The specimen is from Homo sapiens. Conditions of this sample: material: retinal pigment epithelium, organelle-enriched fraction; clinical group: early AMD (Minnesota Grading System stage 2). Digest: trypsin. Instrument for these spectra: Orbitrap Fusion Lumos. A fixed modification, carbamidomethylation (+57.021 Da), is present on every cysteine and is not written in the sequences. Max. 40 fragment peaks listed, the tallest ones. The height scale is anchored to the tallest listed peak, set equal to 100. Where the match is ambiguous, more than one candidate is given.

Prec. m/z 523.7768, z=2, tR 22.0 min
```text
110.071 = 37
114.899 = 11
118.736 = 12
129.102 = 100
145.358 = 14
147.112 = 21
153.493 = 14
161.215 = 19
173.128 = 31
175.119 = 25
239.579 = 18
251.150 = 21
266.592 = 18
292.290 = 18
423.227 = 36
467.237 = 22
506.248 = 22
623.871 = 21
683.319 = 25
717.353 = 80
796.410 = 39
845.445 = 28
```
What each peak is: y1+ = 175.12 | y5+ = 683.32 | y6+ = 796.41 | y7++ = 467.24 | b2+ = 251.15 | Imm-H = 110.07
Call: LHLQHENR (high)
Chemical formula: C44H71N17O13
Error: -2.6 ppm
Bond coverage: 4 of 7
From protein: Adenylate cyclase type 6 (ADCY6, O43306)
Position in protein: 329-336
Neutral mass: 1045.539 Da
Residues the ladder does not order: Q4-N7